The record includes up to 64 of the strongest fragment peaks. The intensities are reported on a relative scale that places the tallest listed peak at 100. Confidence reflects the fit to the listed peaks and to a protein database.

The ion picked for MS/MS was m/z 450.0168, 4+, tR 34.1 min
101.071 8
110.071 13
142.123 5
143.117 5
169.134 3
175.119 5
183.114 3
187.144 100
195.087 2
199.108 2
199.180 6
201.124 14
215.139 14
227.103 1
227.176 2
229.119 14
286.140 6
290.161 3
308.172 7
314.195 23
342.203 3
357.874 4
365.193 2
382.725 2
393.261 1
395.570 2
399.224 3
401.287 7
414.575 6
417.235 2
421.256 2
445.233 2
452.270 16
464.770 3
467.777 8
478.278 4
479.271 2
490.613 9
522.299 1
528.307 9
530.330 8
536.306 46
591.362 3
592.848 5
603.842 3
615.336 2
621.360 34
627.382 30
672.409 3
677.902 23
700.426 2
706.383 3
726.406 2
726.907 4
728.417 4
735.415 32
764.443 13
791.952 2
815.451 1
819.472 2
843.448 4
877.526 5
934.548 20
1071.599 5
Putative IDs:
1) TIIDLGIHGLHPELIR [0.99]
Modified residues: none; Chemical formula: C82H137N23O22; Intensity explained: 88%; Protein: Ribonuclease Y (rny, F0RFB2); Taxon: Cellulophaga lytica; Measured neutral mass: 1796.038 Da
Fragment annotation: 175.12 y1+; 401.29 y3+; 530.33 y4+; 627.38 y5+; 314.20 y5++; 764.44 y6+; 382.73 y6++; 877.53 y7+; 934.55 y8+; 467.78 y8++; 1071.60 y9+; 536.31 y9++; 357.87 y9+++; 592.85 y10++; 395.57 y10+++; 621.36 y11++; 414.58 y11+++; 677.90 y12++; 452.27 y12+++; 735.42 y13++; 490.61 y13+++; 791.95 y14++; 528.31 y14+++; 215.14 b2+; 726.41 y13-H2O++; 726.91 y13-NH3++; 187.14 a2+; 195.09 int HG; 199.11 int PE-CO; 199.18 int II-CO; 201.12 int ID-CO; 227.10 int PE; 227.18 int II; 229.12 int ID; 286.14 int DLG; 308.17 int GIH; 342.20 int IID; 365.19 int GIHG; 399.22 int IDLG; 421.26 int LGIH; 445.23 int HGLH; 110.07 immonium H

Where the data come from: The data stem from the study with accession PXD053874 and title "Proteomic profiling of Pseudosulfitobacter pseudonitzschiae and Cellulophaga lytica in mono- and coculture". The study's record names Cellulophaga lytica and Pseudosulfitobacter pseudonitzschiae. The sample: material: cells from agar colonies; medium: RMAR agar (1.2% agar). The protease used was trypsin. Recorded with HCD fragmentation (instrument: Orbitrap Exploris 480).